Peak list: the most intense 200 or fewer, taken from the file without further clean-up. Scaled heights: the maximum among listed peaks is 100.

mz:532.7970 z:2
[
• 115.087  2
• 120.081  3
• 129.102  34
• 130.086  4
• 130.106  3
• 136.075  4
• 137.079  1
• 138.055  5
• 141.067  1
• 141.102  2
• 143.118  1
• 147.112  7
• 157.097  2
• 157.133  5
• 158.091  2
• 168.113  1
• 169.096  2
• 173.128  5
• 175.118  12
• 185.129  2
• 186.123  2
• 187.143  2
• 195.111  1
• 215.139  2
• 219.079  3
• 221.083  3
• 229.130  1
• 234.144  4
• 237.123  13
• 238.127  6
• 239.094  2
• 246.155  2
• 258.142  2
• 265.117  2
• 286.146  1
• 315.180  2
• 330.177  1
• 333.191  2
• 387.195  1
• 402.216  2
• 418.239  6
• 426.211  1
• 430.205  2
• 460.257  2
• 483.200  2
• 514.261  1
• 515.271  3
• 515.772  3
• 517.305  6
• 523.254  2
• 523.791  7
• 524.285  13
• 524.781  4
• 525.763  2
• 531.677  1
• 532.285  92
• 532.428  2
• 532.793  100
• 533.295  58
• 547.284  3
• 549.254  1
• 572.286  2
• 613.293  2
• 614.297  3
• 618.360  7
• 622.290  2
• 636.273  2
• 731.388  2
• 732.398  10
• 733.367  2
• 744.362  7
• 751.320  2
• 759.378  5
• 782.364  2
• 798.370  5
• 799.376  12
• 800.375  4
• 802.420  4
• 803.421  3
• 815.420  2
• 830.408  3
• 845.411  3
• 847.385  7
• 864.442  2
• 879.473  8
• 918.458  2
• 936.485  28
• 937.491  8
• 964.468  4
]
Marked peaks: [(120.081, "F immonium"), (158.091, "y_1-NH3"), (168.113, "b_2-H2O"), (169.096, "b_2-NH3"), (175.118, "y_1"), (186.123, "b_2"), (229.130, "y_2-NH3"), (246.155, "y_2"), (315.180, "b_3-H2O"), (330.177, "y_3-NH3"), (333.191, "b_3"), (418.239, "y_4"), (430.205, "b_4-NH3"), (517.305, "y_5"), (523.791, "p-H2O 2+"), (524.285, "p-NH3 2+"), (532.793, "p 2+"), (533.295, "p 2+ M+1"), (618.360, "y_6"), (732.398, "y_7"), (879.473, "y_8"), (936.485, "y_9"), (937.491, "y_9 M+1")]
Hits:
1) KGFNTVATAR [strong, 90%]
Modified residues: none | Theoretical neutral mass: 1063.5774 Da | Error: +1.9 ppm | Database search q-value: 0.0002 | Stretches of unproven order: A7-T8

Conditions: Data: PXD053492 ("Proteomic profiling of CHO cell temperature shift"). Biological source: Cricetulus griseus. Conditions of this sample: strain: CHO-K1 (monoclonal antibody producing); material: cells; medium: SFM-II; treatment: temperature shift to 31 °C. The digesting enzyme was trypsin. Mass spectrometer Orbitrap Eclipse, fragmentation HCD.